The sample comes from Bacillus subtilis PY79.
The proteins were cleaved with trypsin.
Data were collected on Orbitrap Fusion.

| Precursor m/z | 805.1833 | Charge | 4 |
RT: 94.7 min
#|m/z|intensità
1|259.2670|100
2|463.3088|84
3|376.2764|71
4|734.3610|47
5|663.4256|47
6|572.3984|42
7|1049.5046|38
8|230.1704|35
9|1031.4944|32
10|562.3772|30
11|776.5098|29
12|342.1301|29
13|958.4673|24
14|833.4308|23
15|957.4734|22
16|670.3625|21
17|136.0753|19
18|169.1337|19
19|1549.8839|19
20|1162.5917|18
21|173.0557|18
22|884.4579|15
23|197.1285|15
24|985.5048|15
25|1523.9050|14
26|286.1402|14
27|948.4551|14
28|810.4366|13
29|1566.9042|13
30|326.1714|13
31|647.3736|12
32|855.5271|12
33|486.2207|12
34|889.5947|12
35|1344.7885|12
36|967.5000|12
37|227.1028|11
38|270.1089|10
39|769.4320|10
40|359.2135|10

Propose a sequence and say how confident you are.
[+229.1629]-EM[+15.9949]IDVN[+0.9840]TIIGDPVETPDGSVILTVSK[+229.1629] - 99%

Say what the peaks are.
internal PV-CO: 169.1337
internal GD: 173.0557
internal PV: 197.1285
intact tag: 230.1704
internal GDP: 270.1089
internal IGD: 286.1402
internal PVE: 326.1714
b1: 359.2135
y1: 376.2764
y2: 463.3088
y3: 562.3772
y4: 663.4256
b4-CH4SO: 670.3625
b4: 734.3610
b5-CH4SO: 769.4320
y5: 776.5098
b5: 833.4308
b6-CH4SO: 884.4579
y6: 889.5947
b6: 948.4551
b7-CH4SO: 985.5048
b7-H2O: 1031.4944
b7: 1049.5046
b8: 1162.5917
y11: 1344.7885

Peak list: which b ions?
b1, b4, b5, b6, b7 and b8.